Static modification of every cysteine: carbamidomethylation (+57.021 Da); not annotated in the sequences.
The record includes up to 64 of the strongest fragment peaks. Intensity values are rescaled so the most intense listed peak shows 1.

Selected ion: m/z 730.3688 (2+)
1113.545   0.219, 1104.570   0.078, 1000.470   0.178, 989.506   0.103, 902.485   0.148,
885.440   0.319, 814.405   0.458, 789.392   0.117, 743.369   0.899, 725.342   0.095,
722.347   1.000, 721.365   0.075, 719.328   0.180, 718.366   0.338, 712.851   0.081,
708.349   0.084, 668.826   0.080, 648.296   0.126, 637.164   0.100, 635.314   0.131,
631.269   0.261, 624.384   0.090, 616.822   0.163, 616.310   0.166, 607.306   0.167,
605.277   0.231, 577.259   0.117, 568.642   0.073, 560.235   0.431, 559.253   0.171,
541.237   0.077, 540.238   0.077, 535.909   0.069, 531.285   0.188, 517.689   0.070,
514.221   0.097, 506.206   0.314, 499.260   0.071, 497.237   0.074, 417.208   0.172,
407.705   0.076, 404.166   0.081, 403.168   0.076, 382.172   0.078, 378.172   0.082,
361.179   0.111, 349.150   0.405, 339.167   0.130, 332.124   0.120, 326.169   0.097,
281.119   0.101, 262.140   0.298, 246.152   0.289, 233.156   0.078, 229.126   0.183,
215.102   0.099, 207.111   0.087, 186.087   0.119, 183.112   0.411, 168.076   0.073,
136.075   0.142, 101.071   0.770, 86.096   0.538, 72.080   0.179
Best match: EVQNSLALVEDN[+0.9840]K (confidence 90%)
Modifications: deamidation on N12
Chemical formula: C61H102N16O25
Intensity explained: 32%
Observed mass: 1458.723 Da
Ion assignments: 101.071 (Imm-Q); 86.096 (Imm-L/I); 718.366 (y6); 885.440 (y8-NH3); 506.206 (y4); 262.140 (y2); 605.277 (y5); 72.080 (Imm-V); 607.306 (y11-H2O 2+); 616.310 (y11 2+); 902.485 (y8); 339.167 (b3-H2O); 789.392 (y7); 989.506 (y9); 725.342 (b7-NH3); 540.238 (b5-H2O); 721.365 (prec-H2O 2+)

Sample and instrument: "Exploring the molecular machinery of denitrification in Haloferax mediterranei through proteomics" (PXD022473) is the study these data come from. The sample originates from Haloferax mediterranei ATCC 33500. Protease used: trypsin. The technique used to fragment the peptides was CID.